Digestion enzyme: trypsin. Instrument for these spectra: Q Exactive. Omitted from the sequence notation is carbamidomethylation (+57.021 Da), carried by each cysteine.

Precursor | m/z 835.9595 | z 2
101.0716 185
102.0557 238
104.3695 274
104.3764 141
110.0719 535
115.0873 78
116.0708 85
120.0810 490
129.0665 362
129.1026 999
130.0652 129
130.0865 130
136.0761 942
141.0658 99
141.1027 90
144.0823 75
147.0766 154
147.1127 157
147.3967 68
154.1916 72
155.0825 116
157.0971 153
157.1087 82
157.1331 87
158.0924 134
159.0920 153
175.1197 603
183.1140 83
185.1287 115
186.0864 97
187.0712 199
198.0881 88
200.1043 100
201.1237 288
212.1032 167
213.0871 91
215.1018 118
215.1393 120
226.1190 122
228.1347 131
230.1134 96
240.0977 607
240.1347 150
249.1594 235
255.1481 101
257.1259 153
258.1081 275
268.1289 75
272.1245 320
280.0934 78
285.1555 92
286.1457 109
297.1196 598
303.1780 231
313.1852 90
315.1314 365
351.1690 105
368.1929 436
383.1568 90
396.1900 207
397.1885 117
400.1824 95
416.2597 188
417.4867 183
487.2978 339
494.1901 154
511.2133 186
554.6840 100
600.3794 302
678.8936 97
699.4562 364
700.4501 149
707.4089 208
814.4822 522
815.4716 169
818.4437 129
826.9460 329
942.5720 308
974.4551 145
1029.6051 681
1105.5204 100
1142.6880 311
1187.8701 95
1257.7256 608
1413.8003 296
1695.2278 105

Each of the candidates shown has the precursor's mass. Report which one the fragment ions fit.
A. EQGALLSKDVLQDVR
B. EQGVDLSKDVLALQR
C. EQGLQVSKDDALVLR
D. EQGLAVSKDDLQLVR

Select B (EQGVDLSKDVLALQR). How many b and y ions match? 6 for A, 16 for B, 6 for C and 6 for D.

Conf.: confident
What each peak is:
- imm(Q), 101.0716
- a_1, 102.0557
- GV-CO internal, 129.1026
- GV internal, 157.0971
- y_1-H2O, 157.1087
- LA-CO internal, 157.1331
- y_1-NH3, 158.0924
- y_1, 175.1197
- LS-H2O internal, 183.1140
- LA internal, 185.1287
- QG internal, 186.0864
- LS internal, 201.1237
- VD internal, 215.1018
- a_2, 230.1134
- b_2-H2O, 240.0977
- b_2, 258.1081
- GVD internal, 272.1245
- QGV internal, 285.1555
- y_2-NH3, 286.1457
- b_3-H2O, 297.1196
- y_2, 303.1780
- ALQ internal, 313.1852
- b_3, 315.1314
- b_4-H2O, 396.1900
- QGVD internal, 400.1824
- y_3, 416.2597
- y_4, 487.2978
- b_5-H2O, 511.2133
- y_5, 600.3794
- y_12²⁺, 678.8936
- y_6, 699.4562
- y_13²⁺, 707.4089
- y_7, 814.4822
- precursor-H2O²⁺, 826.9460
- y_8, 942.5720
- y_9, 1029.6051
- y_10, 1142.6880
- y_11, 1257.7256
- y_13, 1413.8003